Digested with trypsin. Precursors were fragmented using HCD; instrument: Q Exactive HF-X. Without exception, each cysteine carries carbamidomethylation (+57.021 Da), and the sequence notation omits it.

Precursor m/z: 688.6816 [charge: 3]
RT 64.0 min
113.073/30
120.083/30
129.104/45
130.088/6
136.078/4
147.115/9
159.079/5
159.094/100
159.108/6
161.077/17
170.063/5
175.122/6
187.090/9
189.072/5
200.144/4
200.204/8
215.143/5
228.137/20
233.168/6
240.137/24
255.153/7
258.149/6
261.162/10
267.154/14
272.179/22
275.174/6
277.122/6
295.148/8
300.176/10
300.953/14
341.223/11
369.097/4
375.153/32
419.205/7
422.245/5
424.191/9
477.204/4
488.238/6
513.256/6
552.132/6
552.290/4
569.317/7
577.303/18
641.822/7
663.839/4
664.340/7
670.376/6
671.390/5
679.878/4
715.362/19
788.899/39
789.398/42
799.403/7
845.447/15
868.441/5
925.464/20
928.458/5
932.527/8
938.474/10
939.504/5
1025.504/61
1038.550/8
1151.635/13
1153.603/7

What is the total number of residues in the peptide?
17 residues.

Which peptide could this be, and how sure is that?
GMWLFFEKPETEFFGAK
Estimated probability: 99%

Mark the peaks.
imm(W) at 159.094, y9 at 1025.504, y1-H2O at 129.104, y13++ iso1 at 789.398, y13++ at 788.899, b3 at 375.153, imm(F) at 120.083, int WL-CO at 272.179, y12++ at 715.362, y10++ at 577.303, a2 at 161.077, y14++ at 845.447, int FF-CO at 267.154, y15++ at 938.474, int WL at 300.176, int LF at 261.162, int FFE at 424.191, y1 at 147.115, int FF at 295.148, y5 at 569.317, y11++ at 641.822, y7 at 799.403, y10 at 1153.603, b4 at 488.238, int LF-CO at 233.168, int FE at 277.122, y3 at 275.174, y3-NH3 at 258.149, y9++ at 513.256, y1-NH3 at 130.088, y8 at 928.458, y4 at 422.245, b2 at 189.072, y5-NH3 at 552.290

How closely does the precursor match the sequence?
The calculated m/z comes out at 688.6694, for an error of +17.8 ppm.

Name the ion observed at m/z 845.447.
The peak at m/z 845.447 comes from y14++, that is, the last 14 residues (LFFEKPETEFFGAK), charge 2+.

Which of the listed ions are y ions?
y1, y3, y4, y5, y7, y8, y9, y10, y11, y12, y13, y14 and y15.